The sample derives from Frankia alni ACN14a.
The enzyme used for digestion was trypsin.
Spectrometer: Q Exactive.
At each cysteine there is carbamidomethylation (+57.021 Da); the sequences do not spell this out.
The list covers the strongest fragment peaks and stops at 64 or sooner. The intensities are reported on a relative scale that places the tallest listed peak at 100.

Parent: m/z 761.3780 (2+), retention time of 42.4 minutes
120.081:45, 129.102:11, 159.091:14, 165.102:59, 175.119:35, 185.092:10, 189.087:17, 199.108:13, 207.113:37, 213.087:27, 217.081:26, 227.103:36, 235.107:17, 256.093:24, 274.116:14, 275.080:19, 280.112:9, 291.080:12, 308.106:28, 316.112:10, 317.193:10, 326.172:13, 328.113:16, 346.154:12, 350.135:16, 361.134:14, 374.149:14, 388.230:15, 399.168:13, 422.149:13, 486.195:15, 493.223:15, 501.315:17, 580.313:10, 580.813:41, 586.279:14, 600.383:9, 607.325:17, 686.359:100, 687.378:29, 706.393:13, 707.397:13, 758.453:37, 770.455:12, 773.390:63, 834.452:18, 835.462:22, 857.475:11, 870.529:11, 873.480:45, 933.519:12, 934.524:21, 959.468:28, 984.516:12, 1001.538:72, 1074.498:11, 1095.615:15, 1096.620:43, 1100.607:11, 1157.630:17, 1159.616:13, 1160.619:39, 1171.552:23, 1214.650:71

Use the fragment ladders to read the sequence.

A neutral mass of 1520.741 Da follows from the precursor at m/z 761.3780 with charge 2+.

y series, C-terminal end first, starting from the mass of water plus a proton (19.018):
y1 175.119: +156.101 = R
y3 317.193: +142.074 = perhaps A + A
y4 388.230: +71.037 = A
y5 501.315: +113.085 = L/I
y6 600.383: +99.068 = V
y8 758.453: +158.070 = possibly A + S, or G + T (order not shown)
y9 873.480: +115.027 = D
y10 1001.538: +128.058 = Q
y11 1100.607: +99.069 = V
y12 1157.630: +57.023 = G
y13 1214.650: +57.020 = G
How far from the last y ion to MH+? 307.10 = possibly C(+57.02) + F (order not shown)

The b ladder begins at 1.007 (a proton) and is read from the N-terminus:
b2 308.106: +307.099 = possibly C(+57.02) + F (order not shown)
b? 422.149: +114.043 = perhaps N, or G + G

Combined: [307.099]GGVQD[158.070]VLA[142.074]R. These steps give only the mass of each gap. L stands for leucine or isoleucine, which have the same mass.

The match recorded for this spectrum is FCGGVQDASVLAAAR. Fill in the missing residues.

307.099 = FC[+57.0215] (calculated 307.099)
158.070 = AS (calculated 158.069)
142.074 = AA (calculated 142.074)
Whole peptide: calculated 1520.741 Da, measured 1520.741.

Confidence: 99%
Interpreted peaks:
175.119  y1+
317.193  y3+
388.230  y4+
501.315  y5+
600.383  y6+
758.453  y8+
873.480  y9+
1001.538  y10+
1100.607  y11+
1157.630  y12+
1214.650  y13+
308.106  b2+
422.149  b4+
984.516  y10-NH3+
280.112  a2+
275.080  int CGG
374.149  int CGGV
120.081  Imm-F
Apparently also in the isolation window: DTGSPEVQVAM[+15.9949]LTR, charge 2, m/z 760.37; its peaks: b2+ 217.081, b4+ 361.134, y5+ 607.325, y6+ 706.393, y7+ 834.452, y8+ 933.519, y10+ 1159.616